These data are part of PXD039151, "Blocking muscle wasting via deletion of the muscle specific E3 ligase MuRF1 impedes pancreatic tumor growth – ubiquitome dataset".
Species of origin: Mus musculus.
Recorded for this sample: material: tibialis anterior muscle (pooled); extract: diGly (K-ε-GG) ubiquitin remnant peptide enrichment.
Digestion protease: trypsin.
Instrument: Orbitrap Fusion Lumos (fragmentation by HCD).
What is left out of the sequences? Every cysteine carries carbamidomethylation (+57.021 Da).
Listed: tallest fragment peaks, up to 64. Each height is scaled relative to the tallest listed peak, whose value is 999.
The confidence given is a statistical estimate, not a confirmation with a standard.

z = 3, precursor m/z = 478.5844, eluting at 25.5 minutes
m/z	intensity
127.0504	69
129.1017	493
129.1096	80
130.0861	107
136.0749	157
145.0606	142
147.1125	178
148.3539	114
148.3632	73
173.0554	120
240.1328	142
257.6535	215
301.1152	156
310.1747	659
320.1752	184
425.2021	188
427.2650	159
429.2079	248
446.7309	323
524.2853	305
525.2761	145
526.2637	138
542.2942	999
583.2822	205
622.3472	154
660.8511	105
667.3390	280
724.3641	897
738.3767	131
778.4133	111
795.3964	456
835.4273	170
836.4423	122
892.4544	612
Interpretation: DGQKLPAGK(+114.04)DYK
Posterior probability: 0.99
PTMs: a diglycine remnant of ubiquitin on K9 | Chemical formula: C62H100N18O21 | Explained intensity: 81% | Bonds covered: 10 of 11 | From protein: Titin (Ttn, A2ASS6) | Organism: Mus musculus | Observed mass: 1432.731 Da
Peak annotations:
127.0504	69	?
129.1017	493	y1-18
129.1096	80	?
130.0861	107	y1-17
136.0749	157	imm(Y)
145.0606	142	a2
147.1125	178	y1
148.3539	114	?
148.3632	73	?
173.0554	120	b2
240.1328	142	?
257.6535	215	?
301.1152	156	b3
310.1747	659	y2
320.1752	184	b6^2+
425.2021	188	y3
427.2650	159	int. GQKL
429.2079	248	b4
446.7309	323	y7^2+
524.2853	305	b5-18
525.2761	145	?
526.2637	138	?
542.2942	999	b5
583.2822	205	int. PAGK(+114.04)D
622.3472	154	y10-18^2+
660.8511	105	?
667.3390	280	y4
724.3641	897	y5
738.3767	131	?
778.4133	111	?
795.3964	456	y6
835.4273	170	?
836.4423	122	?
892.4544	612	y7